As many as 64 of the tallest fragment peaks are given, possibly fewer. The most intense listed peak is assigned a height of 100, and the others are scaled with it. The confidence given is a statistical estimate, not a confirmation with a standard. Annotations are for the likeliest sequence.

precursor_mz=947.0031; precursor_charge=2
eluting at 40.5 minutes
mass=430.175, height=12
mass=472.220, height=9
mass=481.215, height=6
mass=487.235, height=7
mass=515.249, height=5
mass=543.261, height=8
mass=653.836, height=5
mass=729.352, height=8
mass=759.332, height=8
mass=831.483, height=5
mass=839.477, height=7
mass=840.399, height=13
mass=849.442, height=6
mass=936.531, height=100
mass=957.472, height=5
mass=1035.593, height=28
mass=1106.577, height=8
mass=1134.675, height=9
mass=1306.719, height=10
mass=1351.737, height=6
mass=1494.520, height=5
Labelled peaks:
430.175,int WGAD
472.220,b4
543.261,b5
759.332,b7
839.477,y8
840.399,b8-H2O
936.531,y9
957.472,b9
1035.593,y10
1134.675,y11
Proposed peptides:
- DLWGADTVVPPGPWAALK 90%
Calculated mass: 1891.9832 Da | Precursor mass error: +4.4 ppm | Protein match: Sigma-54 dependent transcriptional regulator, Fis family (MXAN_5041, Q1D2C7) | Position in protein: 392-409 | Protein's organism: Myxococcus xanthus | Observed mass: 1891.992 Da | Order not shown by the fragments: D1-G4, D6-T7, P11-K18

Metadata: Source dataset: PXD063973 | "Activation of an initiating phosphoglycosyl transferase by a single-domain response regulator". Sample: Myxococcus xanthus DK 1622. The sample: strain: DK1622 background; material: cells. Digested with trypsin. How were the spectra acquired? On Orbitrap Exploris 480, using HCD.